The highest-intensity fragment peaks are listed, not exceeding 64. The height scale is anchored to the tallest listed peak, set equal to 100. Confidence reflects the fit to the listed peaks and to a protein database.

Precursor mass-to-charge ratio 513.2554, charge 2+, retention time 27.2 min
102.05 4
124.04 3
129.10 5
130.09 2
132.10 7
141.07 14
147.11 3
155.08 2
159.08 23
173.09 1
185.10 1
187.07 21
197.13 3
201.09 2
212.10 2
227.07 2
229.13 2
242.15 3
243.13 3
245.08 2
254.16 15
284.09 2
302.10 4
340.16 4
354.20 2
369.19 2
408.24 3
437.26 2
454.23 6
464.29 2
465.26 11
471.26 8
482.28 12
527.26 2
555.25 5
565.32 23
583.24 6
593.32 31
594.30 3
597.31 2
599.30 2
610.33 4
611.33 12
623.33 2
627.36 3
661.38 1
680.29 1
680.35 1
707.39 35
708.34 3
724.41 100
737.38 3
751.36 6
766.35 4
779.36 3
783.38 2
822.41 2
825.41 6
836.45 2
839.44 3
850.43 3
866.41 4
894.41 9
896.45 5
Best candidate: GEDPRPGGQI, almost certain, 99%
Molecular formula: C42H68N14O16 | Calculated mass: 1024.4938 Da | Mass error: +2.4 ppm | Share of listed intensity explained: 70% | Bonds covered: 6 of 9 | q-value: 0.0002 | Observed mass: 1024.496 Da
Assignments:
102.05 4 immonium E
124.04 3 unknown
129.10 5 unknown
130.09 2 unknown
132.10 7 y1
141.07 14 unknown
147.11 3 unknown
155.08 2 internal-PG
159.08 23 a2
173.09 1 unknown
185.10 1 unknown
187.07 21 b2
197.13 3 unknown
201.09 2 unknown
212.10 2 internal-PGG
227.07 2 internal-ED-H2O
229.13 2 unknown
242.15 3 y2-H2O
243.13 3 y2-NH3
245.08 2 internal-ED
254.16 15 internal-PR
284.09 2 b3-H2O
302.10 4 b3
340.16 4 internal-PGGQ
354.20 2 y7-NH3^2+
369.19 2 internal-DPR
408.24 3 internal-PRPG
437.26 2 unknown
454.23 6 y5-NH3
464.29 2 unknown
465.26 11 internal-PRPGG
471.26 8 y5
482.28 12 unknown
527.26 2 a5
555.25 5 b5
565.32 23 unknown
583.24 6 unknown
593.32 31 internal-PRPGGQ
594.30 3 unknown
597.31 2 unknown
599.30 2 unknown
610.33 4 y6-NH3
611.33 12 unknown
623.33 2 unknown
627.36 3 y6
661.38 1 unknown
680.29 1 unknown
680.35 1 unknown
707.39 35 y7-NH3
708.34 3 unknown
724.41 100 y7
737.38 3 unknown
751.36 6 unknown
766.35 4 b8
779.36 3 unknown
783.38 2 unknown
822.41 2 y8-NH3
825.41 6 unknown
836.45 2 unknown
839.44 3 y8
850.43 3 unknown
866.41 4 a9
894.41 9 b9
896.45 5 unknown

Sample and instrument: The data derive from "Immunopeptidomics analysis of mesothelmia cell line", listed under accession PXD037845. Derived from Homo sapiens. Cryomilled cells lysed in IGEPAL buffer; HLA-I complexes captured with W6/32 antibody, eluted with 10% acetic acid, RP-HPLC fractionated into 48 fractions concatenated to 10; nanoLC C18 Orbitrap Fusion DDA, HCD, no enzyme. The workflow contained no protease digestion step. For these measurements the instrument was Orbitrap Fusion.